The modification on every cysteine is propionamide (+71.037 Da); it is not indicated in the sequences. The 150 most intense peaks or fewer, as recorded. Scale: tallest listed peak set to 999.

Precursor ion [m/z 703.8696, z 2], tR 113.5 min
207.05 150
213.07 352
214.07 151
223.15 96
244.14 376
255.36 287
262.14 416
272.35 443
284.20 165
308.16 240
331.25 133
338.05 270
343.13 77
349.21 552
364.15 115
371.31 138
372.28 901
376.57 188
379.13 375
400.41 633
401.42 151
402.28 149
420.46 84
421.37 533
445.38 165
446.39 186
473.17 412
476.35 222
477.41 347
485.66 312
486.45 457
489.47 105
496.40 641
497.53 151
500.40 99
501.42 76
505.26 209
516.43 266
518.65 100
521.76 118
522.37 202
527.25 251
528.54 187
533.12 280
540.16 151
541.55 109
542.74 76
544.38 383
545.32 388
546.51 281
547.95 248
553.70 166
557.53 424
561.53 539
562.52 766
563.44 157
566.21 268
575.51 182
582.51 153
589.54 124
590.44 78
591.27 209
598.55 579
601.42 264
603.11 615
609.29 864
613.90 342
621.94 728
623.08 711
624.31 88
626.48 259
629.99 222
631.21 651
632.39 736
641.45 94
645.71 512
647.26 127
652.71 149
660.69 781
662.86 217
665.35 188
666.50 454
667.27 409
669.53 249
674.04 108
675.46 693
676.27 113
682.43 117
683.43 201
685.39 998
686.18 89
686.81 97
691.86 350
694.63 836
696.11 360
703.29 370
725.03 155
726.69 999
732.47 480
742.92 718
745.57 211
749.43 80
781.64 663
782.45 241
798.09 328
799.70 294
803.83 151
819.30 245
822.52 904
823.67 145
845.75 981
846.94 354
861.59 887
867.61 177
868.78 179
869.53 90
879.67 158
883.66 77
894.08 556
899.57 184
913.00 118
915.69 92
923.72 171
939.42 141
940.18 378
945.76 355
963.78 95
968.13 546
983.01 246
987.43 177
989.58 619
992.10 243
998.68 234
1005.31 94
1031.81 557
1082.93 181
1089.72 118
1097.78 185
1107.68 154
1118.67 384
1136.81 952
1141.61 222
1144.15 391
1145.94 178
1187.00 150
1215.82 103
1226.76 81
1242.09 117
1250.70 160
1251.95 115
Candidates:
- FALITWIGENVSG [99%]
Modifications: none
Theoretical neutral mass: 1405.7242 Da
Error: +0.3 ppm
Explained intensity: 11%
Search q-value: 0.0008
Source protein: Coactosin-like protein (COTL1, Q14019)
Protein's organism: Homo sapiens
Precursor neutral mass: 1405.725 Da
Cleavage: one end was not made by the enzyme
Assignments:
m/z 445.38: b(4)
m/z 528.54: b(5)-H2O
m/z 546.51: b(5)
m/z 562.52: y(6)
m/z 563.44: y(6) iso1
m/z 675.46: y(7)
m/z 676.27: y(7) iso1
m/z 845.75: b(7)
m/z 846.94: b(7) iso1
m/z 861.59: y(8)
m/z 1031.81: b(9)

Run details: This sample is of Homo sapiens origin. The sample: material: neurons. The proteins had been digested by trypsin. Acquisition: CID on LTQ Orbitrap Velos. Fragment tolerance: 0.5 m/z.